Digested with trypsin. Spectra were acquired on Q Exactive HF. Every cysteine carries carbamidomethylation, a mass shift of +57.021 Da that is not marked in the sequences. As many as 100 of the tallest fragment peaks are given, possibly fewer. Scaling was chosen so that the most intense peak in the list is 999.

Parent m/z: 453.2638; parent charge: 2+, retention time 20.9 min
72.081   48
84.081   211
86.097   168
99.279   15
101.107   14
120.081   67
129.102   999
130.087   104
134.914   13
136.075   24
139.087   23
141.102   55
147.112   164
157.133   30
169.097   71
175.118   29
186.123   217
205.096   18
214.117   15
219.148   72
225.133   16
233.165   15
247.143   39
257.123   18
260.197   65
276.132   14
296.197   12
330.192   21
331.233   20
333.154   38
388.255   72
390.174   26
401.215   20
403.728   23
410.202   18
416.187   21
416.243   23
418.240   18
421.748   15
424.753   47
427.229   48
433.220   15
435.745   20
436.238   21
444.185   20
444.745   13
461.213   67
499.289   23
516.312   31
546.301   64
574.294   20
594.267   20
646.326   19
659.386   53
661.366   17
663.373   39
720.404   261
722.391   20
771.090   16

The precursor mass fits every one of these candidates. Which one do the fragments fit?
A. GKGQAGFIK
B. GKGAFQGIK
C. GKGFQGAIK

Option: C; peptide: GKGFQGAIK. Count of matched b and y ions: 7 for A, 7 for B and 9 for C.

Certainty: 99%
Peak assignments: 84.081 K-NH3 immonium, 86.097 L/I immonium, 101.107 K immonium, 120.081 F immonium, 129.102 y1-H2O, 130.087 y1-NH3, 147.112 y1, 169.097 b2-NH3, 186.123 b2, 225.133 b3-H2O, 257.123 int(QGA), 260.197 y2, 331.233 y3, 333.154 int(GFQ), 388.255 y4, 390.174 int(GFQG), 416.243 y8-NH3++, 424.753 y8++, 444.745 prec-NH3++, 499.289 y5-NH3, 516.312 y5, 646.326 b7, 720.404 y7